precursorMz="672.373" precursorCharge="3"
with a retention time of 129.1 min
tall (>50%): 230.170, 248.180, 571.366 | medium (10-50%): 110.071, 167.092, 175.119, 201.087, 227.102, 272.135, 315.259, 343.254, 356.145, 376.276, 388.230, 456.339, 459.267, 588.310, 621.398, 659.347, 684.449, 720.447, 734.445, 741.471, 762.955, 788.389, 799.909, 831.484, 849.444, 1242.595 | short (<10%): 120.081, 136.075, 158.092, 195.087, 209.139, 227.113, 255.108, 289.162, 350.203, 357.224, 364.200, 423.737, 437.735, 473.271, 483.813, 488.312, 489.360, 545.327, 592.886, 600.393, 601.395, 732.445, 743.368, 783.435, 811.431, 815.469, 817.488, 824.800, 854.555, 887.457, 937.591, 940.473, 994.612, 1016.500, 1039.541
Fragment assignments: [(230.17, "tag ion"), (376.28, "y1"), (437.74, "b5^2"), (120.08, "immonium F"), (364.20, "b4^2"), (489.36, "y2"), (732.45, "y4"), (136.08, "immonium Y"), (600.39, "y3-17")]
Peptide call: (tmt)-RDPEFVFYDQLK(tmt) (strong)
PTMs: a TMT 6/10/11-plex tag on the N-terminus and a TMT 6/10/11-plex tag on K12; Chemical formula: C89[13C]8H145N19[15N]2O25; Theoretical neutral mass: 2014.0930 Da; Explained intensity: 11%; Backbone bonds with an ion: 5 of 11

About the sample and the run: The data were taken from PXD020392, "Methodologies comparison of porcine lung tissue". In terms of species, the sample is from Sus scrofa domesticus. Cleaved with trypsin. The peptide ions were fragmented by HCD; the mass spectrometer was Orbitrap Fusion Lumos.